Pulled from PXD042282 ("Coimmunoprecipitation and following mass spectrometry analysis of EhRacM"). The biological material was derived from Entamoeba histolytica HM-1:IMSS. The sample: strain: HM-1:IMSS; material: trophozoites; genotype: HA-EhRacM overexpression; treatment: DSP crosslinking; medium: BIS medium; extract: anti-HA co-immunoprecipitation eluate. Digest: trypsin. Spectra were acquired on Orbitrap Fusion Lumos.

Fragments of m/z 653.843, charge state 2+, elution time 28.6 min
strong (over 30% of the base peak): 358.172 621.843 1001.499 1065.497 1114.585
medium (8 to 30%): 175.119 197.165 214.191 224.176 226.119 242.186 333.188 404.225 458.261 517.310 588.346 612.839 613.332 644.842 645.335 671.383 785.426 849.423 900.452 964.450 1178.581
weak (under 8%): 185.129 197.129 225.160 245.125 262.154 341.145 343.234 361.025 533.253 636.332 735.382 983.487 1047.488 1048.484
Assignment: KITDNM[Oxidation]AIAASR 99%
Chemical formula: C53H95N17O19S; Intensity explained: 80%; Cleavages seen: 11 of 11; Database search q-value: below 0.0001; Precursor neutral mass: 1305.671 Da
Fragment matches: 175.119 y1 | 262.154 y2 | 333.188 y3 | 404.225 y4 | 517.310 y5 | 588.346 y6 | 735.382 y7 | 849.423 y8 | 964.450 y9 | 1065.497 y10 | 533.253 y10 2+ | 1178.581 y11 | 242.186 b2 | 343.234 b3 | 458.261 b4 | 245.125 y2-NH3 | 671.383 y7-CH4SO | 785.426 y8-CH4SO | 900.452 y9-CH4SO | 1001.499 y10-CH4SO | 1047.488 y10-H2O | 1114.585 y11-CH4SO | 224.176 b2-H2O | 225.160 b2-NH3 | 214.191 a2 | 621.843 precursor-CH4SO 2+ | 644.842 precursor-H2O 2+ | 645.335 precursor-NH3 2+ | 185.129 internal AI | 1048.484 y10-H2O M+1